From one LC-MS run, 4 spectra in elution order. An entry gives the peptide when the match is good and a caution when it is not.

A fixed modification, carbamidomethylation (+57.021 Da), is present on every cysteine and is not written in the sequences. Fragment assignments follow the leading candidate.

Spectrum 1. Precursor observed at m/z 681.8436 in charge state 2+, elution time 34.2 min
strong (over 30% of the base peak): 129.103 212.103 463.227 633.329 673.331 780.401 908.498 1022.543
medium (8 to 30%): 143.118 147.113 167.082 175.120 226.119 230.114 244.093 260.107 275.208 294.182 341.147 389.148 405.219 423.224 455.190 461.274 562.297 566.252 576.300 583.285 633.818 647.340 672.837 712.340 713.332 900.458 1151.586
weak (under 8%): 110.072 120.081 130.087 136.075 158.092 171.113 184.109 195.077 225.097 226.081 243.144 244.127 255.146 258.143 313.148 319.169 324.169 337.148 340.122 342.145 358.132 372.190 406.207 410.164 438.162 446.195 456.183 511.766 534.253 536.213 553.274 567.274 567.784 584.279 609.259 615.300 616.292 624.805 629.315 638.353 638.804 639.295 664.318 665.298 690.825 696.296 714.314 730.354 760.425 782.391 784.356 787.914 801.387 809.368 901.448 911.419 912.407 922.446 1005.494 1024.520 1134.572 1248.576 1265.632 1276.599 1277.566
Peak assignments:
- 175.120: y1 +R
- 319.169: y3 +GS
- 406.207: y4 +S
- 463.227: y5 +G
- 562.297: y6 +V
- 633.329: y7 +A
- 780.401: y8 +F
- 908.498: y9 +K
- 1022.543: y10 +N
- 1151.586: y11 +E
- 576.300: y11++
- 1265.632: y12 +N
- 212.103: b2 +PN
- 341.147: b3 +E
- 455.190: b4 +N
- 583.285: b5 +K
- 730.354: b6 +F
- 801.387: b7 +A
- 900.458: b8 +V
- 158.092: y1-NH3
- 567.784: y11-NH3++
- 624.805: y12-NH3++
- 195.077: b2-NH3
- 438.162: b4-NH3
- 712.340: b6-H2O
- 713.332: b6-NH3
- 184.109: a2
- 313.148: a3
- 672.837: prec-H2O++
- 673.331: prec-NH3++
- 143.118: int(AV-CO)
- 171.113: int(AV)
- 226.081: int(NE-H2O)
- 243.144: int(NK)
- 244.093: int(NE)
- 372.190: int(ENK)
- 120.081: imm F
Call: PNENKFAVGSGSR (very strong, 99%)

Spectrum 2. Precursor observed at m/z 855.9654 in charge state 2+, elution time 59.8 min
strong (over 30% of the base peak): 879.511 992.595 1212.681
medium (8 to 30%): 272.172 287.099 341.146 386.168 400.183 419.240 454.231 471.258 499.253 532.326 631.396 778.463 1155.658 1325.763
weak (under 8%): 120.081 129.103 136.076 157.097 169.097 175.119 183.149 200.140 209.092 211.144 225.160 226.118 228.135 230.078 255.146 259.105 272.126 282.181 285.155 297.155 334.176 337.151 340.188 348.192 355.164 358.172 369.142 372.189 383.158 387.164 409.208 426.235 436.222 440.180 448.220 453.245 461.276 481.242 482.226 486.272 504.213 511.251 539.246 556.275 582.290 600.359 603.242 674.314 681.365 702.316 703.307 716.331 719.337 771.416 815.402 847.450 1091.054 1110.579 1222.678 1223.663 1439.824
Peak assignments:
- 175.119: y1 +R
- 272.172: y2 +P
- 419.240: y3 +F
- 532.326: y4 +L
- 631.396: y5 +V
- 778.463: y6 +F
- 879.511: y7 +T
- 992.595: y8 +I
- 1155.658: y9 +Y
- 1212.681: y10 +G
- 1325.763: y11 +I
- 157.097: b2 +VG
- 272.126: b3 +D
- 386.168: b4 +N
- 499.253: b5 +I
- 556.275: b6 +G
- 719.337: b7 +Y
- 255.146: y2-NH3
- 369.142: b4-NH3
- 481.242: b5-H2O
- 482.226: b5-NH3
- 539.246: b6-NH3
- 702.316: b7-NH3
- 815.402: b8-NH3
- 129.103: a2
- 358.172: a4
- 471.258: a5
- 847.450: prec-NH3++
- 200.140: int(NI-CO)
- 228.135: int(NI)
- 230.078: int(DN)
- 285.155: int(NIG)
- 287.099: int(GDN)
- 334.176: int(IGY)
- 348.192: int(TFV)
- 400.183: int(GDNI)
- 448.220: int(NIGY)
- 461.276: int(ITFV)
- 120.081: imm F
- 136.076: imm Y
Call: VGDNIGYITFVLFPR (very strong, 99%)

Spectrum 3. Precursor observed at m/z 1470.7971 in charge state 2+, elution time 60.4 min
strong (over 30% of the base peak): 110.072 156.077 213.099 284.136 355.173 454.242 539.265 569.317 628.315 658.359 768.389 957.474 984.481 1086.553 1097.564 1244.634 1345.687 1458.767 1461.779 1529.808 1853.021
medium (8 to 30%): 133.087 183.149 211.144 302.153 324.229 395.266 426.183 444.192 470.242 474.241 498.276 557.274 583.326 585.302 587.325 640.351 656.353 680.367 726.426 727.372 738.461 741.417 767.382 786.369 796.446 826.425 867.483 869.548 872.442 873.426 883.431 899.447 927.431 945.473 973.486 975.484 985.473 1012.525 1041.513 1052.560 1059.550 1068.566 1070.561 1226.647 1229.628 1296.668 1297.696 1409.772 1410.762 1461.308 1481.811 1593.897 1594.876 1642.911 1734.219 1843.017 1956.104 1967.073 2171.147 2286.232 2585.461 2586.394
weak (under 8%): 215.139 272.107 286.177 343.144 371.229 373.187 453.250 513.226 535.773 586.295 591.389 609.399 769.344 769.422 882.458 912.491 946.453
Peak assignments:
- 156.077: y1 +H
- 213.099: y2 +G
- 284.136: y3 +A
- 355.173: y4 +A
- 454.242: y5 +V
- 883.431: y9
- 984.481: y10 +T
- 1097.564: y11 +I
- 1244.634: y12 +F
- 1345.687: y13 +T
- 1458.767: y14 +L
- 1529.808: y15 +A
- 1642.911: y16 +L
- 1853.021: y18 +PL
- 302.153: b3 +MAV
- 373.187: b4 +A
- 474.241: b5 +T
- 587.325: b6 +L
- 658.359: b7 +A
- 975.484: b10 +SET
- 2586.394: b25
- 569.317: b6-H2O
- 640.351: b7-H2O
- 727.372: b8-H2O
- 957.474: b10-H2O
- 1070.561: b11-H2O
- 1461.779: prec-H2O++
- 183.149: int(LP-CO)
- 211.144: int(LP)
- 215.139: int(TL)
- 286.177: int(ATL)
- 324.229: int(LPL)
- 371.229: int(SLVA)
- 395.266: int(PLLA)
- 609.399: int(PLLALT)
- 110.072: imm H
Call: MAVATLASETLPLLALTFITDNSLVAAGH (very strong, 99%)

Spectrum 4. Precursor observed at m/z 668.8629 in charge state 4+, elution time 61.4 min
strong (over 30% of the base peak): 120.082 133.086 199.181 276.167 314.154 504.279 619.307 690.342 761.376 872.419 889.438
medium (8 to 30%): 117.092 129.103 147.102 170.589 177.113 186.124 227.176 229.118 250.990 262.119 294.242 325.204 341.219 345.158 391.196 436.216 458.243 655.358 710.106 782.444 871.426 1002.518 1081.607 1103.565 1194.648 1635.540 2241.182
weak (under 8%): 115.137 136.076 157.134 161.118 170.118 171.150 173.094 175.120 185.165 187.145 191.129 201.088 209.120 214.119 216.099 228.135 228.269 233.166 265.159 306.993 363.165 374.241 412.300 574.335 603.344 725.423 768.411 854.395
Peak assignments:
- 175.120: y1 +R
- 276.167: y2 +T
- 391.196: y3 +D
- 504.279: y4 +I
- 619.307: y5 +D
- 690.342: y6 +A
- 761.376: y7 +A
- 889.438: y8 +Q
- 1002.518: y9 +I
- 1103.565: y10 +T
- 227.176: b2 +LI
- 341.219: b3 +N
- 725.423: b7
- 782.444: b8 +G
- 1081.607: b11 +VAE
- 871.426: y8-H2O
- 872.419: y8-NH3
- 436.216: y8-H2O++
- 199.181: a2
- 173.094: int(AE-CO)
- 186.124: int(NV-CO)
- 201.088: int(AE)
- 214.119: int(NV)
- 228.135: int(IN)
- 229.118: int(VE)
- 120.082: imm F
Call: LINVEGVGVAELLFN(deam)TIQAADIDTR (moderate, 65%); or LINVEGVGVAELLFNTIQAADIDTR via the M+1 peak (very weak, 30%)
A deamidated peptide is hard to tell from a heavier isotope of the unmodified one.

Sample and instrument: Organism: Homo sapiens. The fragments were produced by HCD.